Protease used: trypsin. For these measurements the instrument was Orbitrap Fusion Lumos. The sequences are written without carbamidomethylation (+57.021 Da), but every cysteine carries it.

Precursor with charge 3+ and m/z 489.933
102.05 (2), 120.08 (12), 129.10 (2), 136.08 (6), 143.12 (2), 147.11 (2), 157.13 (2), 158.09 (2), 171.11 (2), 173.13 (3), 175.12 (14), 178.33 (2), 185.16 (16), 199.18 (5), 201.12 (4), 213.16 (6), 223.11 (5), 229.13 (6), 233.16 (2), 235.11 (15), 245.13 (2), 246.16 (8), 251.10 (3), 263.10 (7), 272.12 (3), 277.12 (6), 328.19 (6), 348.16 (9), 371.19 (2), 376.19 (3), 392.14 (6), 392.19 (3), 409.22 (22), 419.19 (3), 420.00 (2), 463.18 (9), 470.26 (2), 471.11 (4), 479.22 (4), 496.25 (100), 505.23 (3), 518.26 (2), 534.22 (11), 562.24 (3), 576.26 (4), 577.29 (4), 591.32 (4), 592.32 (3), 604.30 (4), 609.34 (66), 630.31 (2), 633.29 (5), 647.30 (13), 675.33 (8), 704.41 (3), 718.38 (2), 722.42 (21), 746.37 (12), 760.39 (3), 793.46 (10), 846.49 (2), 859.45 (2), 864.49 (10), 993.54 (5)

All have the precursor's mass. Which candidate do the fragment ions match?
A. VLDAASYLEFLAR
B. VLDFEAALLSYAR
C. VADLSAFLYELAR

(B)
Match counts for b and y ions: 5 for A, 15 for B and 3 for C.

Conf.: 99%
Fragment annotation: y4 496.25, y5 609.34, y3 409.22, y6 722.42, a2 185.16, int YA 235.11, y1 175.12, b7 746.37, imm. F 120.08, y7 793.46, y8 864.49, int FEA 348.16, int DFEA 463.18, y2 246.16, b6 675.33, int DF 263.10, imm. Y 136.08, b2 213.16, int DFE 392.14, int FE 277.12, y2-17 229.13, b3 328.19, int SY-28 223.11, y9 993.54, y5-18 591.32, int LS 201.12, b5 604.30, y4-17 479.22, int LDFE 505.23, int EAA 272.12, y3-17 392.19, int LS-28 173.13, int SY 251.10, int FEAA 419.19, y6-18 704.41, y1-17 158.09, b8 859.45, y8-18 846.49, imm. E 102.05, a7 718.38